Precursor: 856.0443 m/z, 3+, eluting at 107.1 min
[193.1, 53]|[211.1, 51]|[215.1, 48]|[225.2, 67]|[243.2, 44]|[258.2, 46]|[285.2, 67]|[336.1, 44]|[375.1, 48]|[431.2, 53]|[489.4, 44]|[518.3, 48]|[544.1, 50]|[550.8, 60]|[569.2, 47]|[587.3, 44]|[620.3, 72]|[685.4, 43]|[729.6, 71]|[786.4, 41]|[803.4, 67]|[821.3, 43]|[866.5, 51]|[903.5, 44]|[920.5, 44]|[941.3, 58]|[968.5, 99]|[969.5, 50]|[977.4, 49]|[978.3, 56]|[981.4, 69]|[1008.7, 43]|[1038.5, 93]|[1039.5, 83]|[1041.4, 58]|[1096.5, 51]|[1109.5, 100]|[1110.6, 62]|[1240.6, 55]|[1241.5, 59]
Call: [+42.0106]-IM[+15.9949]QSSSEVGYDAMAGDFVNMVEK (0.90)
Formula: C108H168N26O40S3 | Monoisotopic mass: 2565.1073 Da | Precursor mass error: +1.5 ppm | Intensity explained: 42% | Bond coverage: 12 of 22 | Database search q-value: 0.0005 | From protein: 60 kDa heat shock protein, mitochondrial (HSPD1, P10809) | Position in protein: 494-516 | Neutral mass: 2565.111 Da
Peak labels: 375.1 is y3, 431.2 is b3, 518.3 is b4, 587.3 is b5-H2O, 620.3 is y5, 729.6 is b13^2, 821.3 is b7, 866.5 is y7, 920.5 is b8, 977.4 is b9, 981.4 is y8, 1038.5 is y9, 1096.5 is b20^2, 1109.5 is y10, 1110.6 is y10 M+1, 1240.6 is y11

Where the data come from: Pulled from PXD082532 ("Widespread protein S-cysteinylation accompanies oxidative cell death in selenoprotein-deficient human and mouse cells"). Species listed for the study: Homo sapiens and Mus musculus. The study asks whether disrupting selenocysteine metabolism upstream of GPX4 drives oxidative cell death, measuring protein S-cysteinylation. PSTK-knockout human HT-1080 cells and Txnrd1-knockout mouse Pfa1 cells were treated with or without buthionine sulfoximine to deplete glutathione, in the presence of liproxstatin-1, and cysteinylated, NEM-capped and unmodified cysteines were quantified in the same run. Conditions of this sample: extract: in-gel tryptic digest. Cleaved with trypsin. MS2 spectra: HCD, acquired on Orbitrap Fusion Lumos. Fragment m/z values are accurate only to about 0.5.